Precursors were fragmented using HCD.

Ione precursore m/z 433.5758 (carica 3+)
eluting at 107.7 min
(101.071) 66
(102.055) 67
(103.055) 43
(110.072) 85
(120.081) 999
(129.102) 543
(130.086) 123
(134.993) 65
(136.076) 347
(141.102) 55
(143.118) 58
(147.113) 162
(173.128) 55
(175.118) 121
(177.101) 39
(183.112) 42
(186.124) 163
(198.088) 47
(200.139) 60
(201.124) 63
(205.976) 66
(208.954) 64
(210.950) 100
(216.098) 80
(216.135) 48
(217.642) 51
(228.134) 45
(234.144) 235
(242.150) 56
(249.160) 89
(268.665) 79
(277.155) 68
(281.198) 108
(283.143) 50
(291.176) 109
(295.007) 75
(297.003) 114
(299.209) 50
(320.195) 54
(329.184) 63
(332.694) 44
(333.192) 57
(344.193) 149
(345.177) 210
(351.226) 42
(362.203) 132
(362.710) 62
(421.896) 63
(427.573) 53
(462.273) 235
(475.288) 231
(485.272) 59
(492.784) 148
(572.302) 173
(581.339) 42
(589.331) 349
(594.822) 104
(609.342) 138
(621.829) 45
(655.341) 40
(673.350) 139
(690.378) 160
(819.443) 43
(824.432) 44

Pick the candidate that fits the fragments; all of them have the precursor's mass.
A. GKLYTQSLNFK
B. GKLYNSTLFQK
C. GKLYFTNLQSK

Select C (GKLYFTNLQSK). Ion matches (b and y): 4 for A, 5 for B and 11 for C.

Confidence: 99%
Fragment ions:
imm. Q 101.071
imm. F 120.081
y1-H2O 129.102
y1-NH3 130.086
imm. Y 136.076
b3-H2O++ 141.102
y1 147.113
b2 186.124
TN-H2O internal 198.088
NL-CO internal 200.139
TN internal 216.098
y2-H2O 216.135
NL internal 228.134
y2 234.144
LQ internal 242.150
LY-CO internal 249.160
LY internal 277.155
b3-H2O 281.198
b3 299.209
TNL internal 329.184
y3-H2O 344.193
y3-NH3 345.177
y3 362.203
precursor-H2O+++ 427.573
b4 462.273
y4 475.288
y5-NH3 572.302
y5 589.331
b5 609.342
y6-NH3 673.350
y6 690.378
y7-H2O 819.443
b7 824.432